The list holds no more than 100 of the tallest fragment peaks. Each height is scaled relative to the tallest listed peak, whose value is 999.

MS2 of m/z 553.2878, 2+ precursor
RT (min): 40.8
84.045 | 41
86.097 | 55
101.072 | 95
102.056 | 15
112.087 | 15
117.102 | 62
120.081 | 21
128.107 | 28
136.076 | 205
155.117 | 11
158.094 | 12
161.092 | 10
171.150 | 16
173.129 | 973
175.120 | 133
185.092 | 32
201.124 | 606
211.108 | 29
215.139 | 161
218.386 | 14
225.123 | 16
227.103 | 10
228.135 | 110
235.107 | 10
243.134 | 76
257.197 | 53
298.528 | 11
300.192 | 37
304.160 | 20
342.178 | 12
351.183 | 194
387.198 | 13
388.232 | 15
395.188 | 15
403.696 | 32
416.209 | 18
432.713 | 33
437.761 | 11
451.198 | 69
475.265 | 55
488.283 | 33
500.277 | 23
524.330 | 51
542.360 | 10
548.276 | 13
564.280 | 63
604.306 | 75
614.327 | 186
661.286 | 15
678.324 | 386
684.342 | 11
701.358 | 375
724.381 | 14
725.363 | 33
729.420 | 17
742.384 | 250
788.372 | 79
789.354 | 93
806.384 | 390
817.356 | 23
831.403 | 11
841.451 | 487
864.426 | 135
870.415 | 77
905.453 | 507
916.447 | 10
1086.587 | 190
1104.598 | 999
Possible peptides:
* TVVQNLM(ox)ER	high
Modifications: oxidation on M7
Error: +1.2 ppm
Share of listed intensity explained: 59%
Neutral mass: 1104.561 Da
Order not shown by the fragments: T1-V2
Assigned peaks: 173.13 a2; 201.12 b2; 905.45 y7; 841.45 y7-CH4SO; 806.38 y6; 678.32 y5; 742.38 y6-CH4SO; 614.33 y5-CH4SO; 175.12 y1; 228.14 int VQ; 101.07 Imm-Q; 789.35 y6-NH3; 788.37 y6-H2O; 451.20 y3; 564.28 y4; 86.10 Imm-L/I; 84.05 Imm-E-H2O; 300.19 b3; 403.70 y6(2+); 304.16 y2; 102.06 Imm-E; 112.09 Imm-R-NH3; 387.20 y3-CH4SO; 158.09 y1-NH3; 342.18 int VQN

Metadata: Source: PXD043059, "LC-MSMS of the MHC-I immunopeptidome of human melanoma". Sample species: Homo sapiens. Recorded for this sample: extract: MHC class I immunoprecipitated peptides. Undigested sample; no protease applied. The experiment used orbitrap as its mass spectrometer.